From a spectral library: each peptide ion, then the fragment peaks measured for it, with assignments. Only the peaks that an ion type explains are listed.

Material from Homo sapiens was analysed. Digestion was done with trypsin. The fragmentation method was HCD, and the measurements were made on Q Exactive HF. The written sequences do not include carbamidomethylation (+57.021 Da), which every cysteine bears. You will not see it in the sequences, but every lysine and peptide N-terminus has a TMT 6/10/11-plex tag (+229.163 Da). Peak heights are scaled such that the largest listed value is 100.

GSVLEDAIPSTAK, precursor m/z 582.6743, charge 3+
```text
1014.565 | 2 (b8)
986.571 | 2 (a8)
901.482 | 32 (b7)
873.488 | 6 (a7)
830.445 | 100 (b6)
812.434 | 3 (b6-H2O)
732.445 | 49 (y5)
715.418 | 14 (b5)
714.435 | 3 (y5-H2O)
687.424 | 4 (a5)
635.392 | 31 (y4)
617.383 | 3 (y4-H2O)
586.376 | 30 (b4)
558.381 | 3 (a4)
548.361 | 25 (y3)
530.350 | 2 (y3-H2O)
473.292 | 40 (b3)
455.281 | 3 (b3-H2O)
447.313 | 23 (y2)
445.297 | 10 (a3)
376.276 | 31 (y1)
374.224 | 11 (b2)
366.727 | 4 (y5^2)
358.161 | 4 (internal-LED)
346.228 | 3 (a2)
287.192 | 3 (b1)
286.139 | 3 (internal-PST)
268.129 | 4 (internal-PST-H2O)
245.077 | 7 (internal-ED)
243.134 | 2 (internal-LE)
230.170 | 28 (whole tag)
227.066 | 9 (internal-ED-H2O)
217.082 | 5 (internal-ED-CO)
189.087 | 4 (internal-ST)
185.092 | 9 (internal-PS)
171.076 | 2 (internal-ST-H2O)
167.082 | 7 (internal-PS-H2O)
157.097 | 14 (internal-PS-CO)
```
P(correct): 0.99

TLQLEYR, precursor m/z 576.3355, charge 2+
```text
821.452 | 14 (y6)
814.487 | 25 (b5)
786.492 | 13 (a5)
708.367 | 6 (y5)
691.340 | 3 (y5-NH3)
690.356 | 2 (y5-H2O)
685.445 | 40 (b4)
657.450 | 12 (a4)
580.309 | 7 (y4)
572.361 | 100 (b3)
563.283 | 3 (y4-NH3)
544.366 | 17 (a3)
484.276 | 2 (internal-LQLE)
467.225 | 5 (y3)
450.198 | 2 (y3-NH3)
444.302 | 39 (b2)
426.292 | 4 (b2-H2O)
416.307 | 8 (a2)
371.193 | 4 (internal-QLE)
355.234 | 4 (internal-LQL)
353.181 | 3 (internal-QLE-H2O)
338.182 | 97 (y2)
331.218 | 34 (b1)
321.156 | 27 (y2-NH3)
320.172 | 3 (y2-H2O)
303.223 | 14 (a1)
243.134 | 6 (internal-LE)
242.150 | 20 (internal-LQ)
230.170 | 47 (whole tag)
225.123 | 5 (internal-LE-H2O)
215.139 | 2 (internal-LE-CO)
214.155 | 3 (internal-LQ-CO)
175.119 | 73 (y1)
158.092 | 34 (y1-NH3)
157.108 | 4 (y1-H2O)
136.076 | 59 (Y immonium)
112.087 | 11 (R-NH3 immonium)
```
P(correct): 0.99

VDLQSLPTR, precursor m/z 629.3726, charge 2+
```text
929.504 | 31 (y8)
912.480 | 6 (y8-NH3)
911.491 | 3 (y8-H2O)
885.523 | 14 (b6)
867.511 | 10 (b6-H2O)
857.529 | 11 (a6)
814.478 | 100 (y7)
796.468 | 7 (y7-H2O)
772.440 | 62 (b5)
754.430 | 44 (b5-H2O)
744.445 | 20 (a5)
701.391 | 10 (y6)
685.408 | 62 (b4)
684.369 | 3 (y6-NH3)
683.383 | 4 (y6-H2O)
657.415 | 10 (a4)
620.368 | 6 (precursor-H2O^2)
573.335 | 11 (y5)
557.350 | 39 (b3)
529.355 | 5 (a3)
486.304 | 15 (y4)
469.277 | 3 (y4-NH3)
444.265 | 94 (b2)
444.208 | 8 (internal-DLQS)
373.219 | 32 (y3)
357.177 | 9 (internal-DLQ)
356.193 | 67 (y3-NH3)
329.238 | 26 (b1)
329.182 | 7 (internal-LQS)
311.171 | 9 (internal-LQS-H2O)
301.244 | 27 (a1)
276.167 | 4 (y2)
259.140 | 19 (y2-NH3)
242.150 | 5 (internal-LQ)
230.170 | 93 (whole tag)
229.118 | 3 (internal-DL)
216.098 | 5 (internal-QS)
201.123 | 6 (internal-SL)
199.108 | 20 (internal-PT)
198.087 | 8 (internal-QS-H2O)
181.097 | 8 (internal-PT-H2O)
175.119 | 65 (y1)
171.113 | 14 (internal-PT-CO)
158.092 | 14 (y1-NH3)
157.108 | 4 (y1-H2O)
112.087 | 11 (R-NH3 immonium)
```
P(correct): 0.99

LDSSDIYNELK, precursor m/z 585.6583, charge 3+
```text
1023.518 | 2 (b7)
895.509 | 2 (y5)
878.480 | 2 (y5-NH3)
860.456 | 13 (b6)
832.461 | 4 (a6)
747.372 | 100 (b5)
732.445 | 9 (y4)
729.361 | 3 (b5-H2O)
715.418 | 4 (y4-NH3)
632.345 | 5 (b4)
618.402 | 8 (y3)
614.334 | 3 (b4-H2O)
604.350 | 2 (a4)
600.392 | 3 (y3-H2O)
545.313 | 5 (b3)
489.360 | 26 (y2)
458.281 | 15 (b2)
376.275 | 44 (y1)
359.249 | 1 (y1-NH3)
343.254 | 6 (b1)
315.259 | 4 (a1)
278.114 | 4 (internal-YN)
244.093 | 3 (internal-NE)
230.170 | 22 (whole tag)
226.082 | 5 (internal-NE-H2O)
216.098 | 2 (internal-NE-CO)
136.076 | 65 (Y immonium)
```
P(correct): 0.99